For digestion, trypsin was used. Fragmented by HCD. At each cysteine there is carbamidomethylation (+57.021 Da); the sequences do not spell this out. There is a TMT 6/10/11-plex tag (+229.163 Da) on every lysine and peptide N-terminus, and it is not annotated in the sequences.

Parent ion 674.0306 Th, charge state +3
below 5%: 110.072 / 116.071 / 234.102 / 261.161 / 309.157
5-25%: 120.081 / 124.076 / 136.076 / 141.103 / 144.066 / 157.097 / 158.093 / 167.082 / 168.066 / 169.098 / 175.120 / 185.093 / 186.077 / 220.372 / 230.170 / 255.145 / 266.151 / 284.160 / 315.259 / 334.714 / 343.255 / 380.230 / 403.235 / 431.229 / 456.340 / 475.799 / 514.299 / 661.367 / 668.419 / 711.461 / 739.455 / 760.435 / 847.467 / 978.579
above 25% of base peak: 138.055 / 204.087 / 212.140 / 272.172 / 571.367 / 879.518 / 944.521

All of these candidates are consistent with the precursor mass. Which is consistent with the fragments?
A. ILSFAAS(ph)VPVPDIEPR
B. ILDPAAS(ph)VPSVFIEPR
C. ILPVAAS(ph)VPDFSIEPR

Candidate B.

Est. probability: 0.99
Ion assignments: {"y1": 175.120, "y2": 272.172, "y4": 514.299, "y5": 661.367, "y6": 760.435, "y7": 847.467, "y8": 944.521, "b1": 343.255, "b2": 456.340, "b3": 571.367, "b4": 668.419, "b5": 739.455, "y1-NH3": 158.093, "y2-NH3": 255.145, "b7-H3PO4": 879.518, "b8-H3PO4": 978.579, "a1": 315.259, "a5": 711.461, "int PA-CO": 141.103, "int PS-CO": 157.097, "int PS-H2O": 167.082, "int PA": 169.098, "int PS": 185.093, "int FI": 261.161, "int VPS-H2O": 266.151, "int VPS": 284.160, "int PSVF": 431.229, "imm. F": 120.081, "intact tag": 230.170}